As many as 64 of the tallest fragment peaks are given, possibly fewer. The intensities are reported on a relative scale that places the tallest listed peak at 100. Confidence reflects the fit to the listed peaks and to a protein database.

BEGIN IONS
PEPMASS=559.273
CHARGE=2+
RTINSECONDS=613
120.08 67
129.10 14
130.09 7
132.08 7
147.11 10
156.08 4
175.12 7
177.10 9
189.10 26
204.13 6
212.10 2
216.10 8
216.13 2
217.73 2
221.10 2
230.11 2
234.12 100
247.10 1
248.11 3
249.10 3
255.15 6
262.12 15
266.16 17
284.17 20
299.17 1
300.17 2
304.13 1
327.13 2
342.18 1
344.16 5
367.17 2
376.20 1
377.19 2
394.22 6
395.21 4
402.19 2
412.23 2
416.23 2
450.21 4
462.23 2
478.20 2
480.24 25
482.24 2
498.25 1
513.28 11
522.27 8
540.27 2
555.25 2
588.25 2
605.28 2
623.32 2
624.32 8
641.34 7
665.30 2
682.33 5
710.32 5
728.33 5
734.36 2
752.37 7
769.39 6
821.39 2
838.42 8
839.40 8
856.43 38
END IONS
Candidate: FNSITM[+15.9949]NFK (98%)
Formula: C50H76N12O15S; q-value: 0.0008; Protein's organism: Mus musculus
Fragment annotation:
147.11: y1
555.25: y4
769.39: y6
856.43: y7
262.12: b2
462.23: b4
710.32: b6
129.10: y1-H2O
130.09: y1-NH3
752.37: y6-NH3
376.20: y6-H2O++
838.42: y7-H2O
839.40: y7-NH3
234.12: a2
682.33: a6
120.08: F immonium

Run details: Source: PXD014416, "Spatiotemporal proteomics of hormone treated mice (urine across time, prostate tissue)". Species: Mus musculus. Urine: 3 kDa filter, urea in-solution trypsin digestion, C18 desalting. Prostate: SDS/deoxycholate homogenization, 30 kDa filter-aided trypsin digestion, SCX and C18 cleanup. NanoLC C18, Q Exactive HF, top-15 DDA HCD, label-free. Conditions of this sample: material: prostate; treatment: untreated; time: 8 weeks. Digestion of the proteins employed trypsin. Fragmented by HCD.